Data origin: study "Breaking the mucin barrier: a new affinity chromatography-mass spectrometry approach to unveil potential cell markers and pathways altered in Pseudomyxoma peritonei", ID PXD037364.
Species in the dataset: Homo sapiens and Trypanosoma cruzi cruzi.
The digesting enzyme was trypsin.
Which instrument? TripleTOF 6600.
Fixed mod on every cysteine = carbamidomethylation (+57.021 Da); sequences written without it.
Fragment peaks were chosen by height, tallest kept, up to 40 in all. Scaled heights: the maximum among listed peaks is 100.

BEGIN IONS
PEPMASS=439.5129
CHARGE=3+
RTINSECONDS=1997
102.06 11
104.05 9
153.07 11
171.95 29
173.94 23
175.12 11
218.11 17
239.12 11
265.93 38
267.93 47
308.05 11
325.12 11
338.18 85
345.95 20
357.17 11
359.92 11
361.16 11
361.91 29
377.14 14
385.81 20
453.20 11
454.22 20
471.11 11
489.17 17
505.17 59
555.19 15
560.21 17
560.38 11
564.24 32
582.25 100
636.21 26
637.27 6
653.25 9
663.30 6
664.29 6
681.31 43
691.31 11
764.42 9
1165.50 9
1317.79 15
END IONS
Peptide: NMQDM[Oxidation]VEDYR, possible, 55% / NM[Oxidation]QDMVEDYR, possible, 40%
Organism: Homo sapiens; Neutral mass: 1315.517 Da
Peak identities (best match): 104.05 imm. M, 175.12 y1, 218.11 y3-H2O^2, 338.18 y2, 453.20 y3, 489.17 b4, 564.24 y4-H2O, 582.25 y4, 636.21 b5, 663.30 y5-H2O, 664.29 y5-NH3, 681.31 y5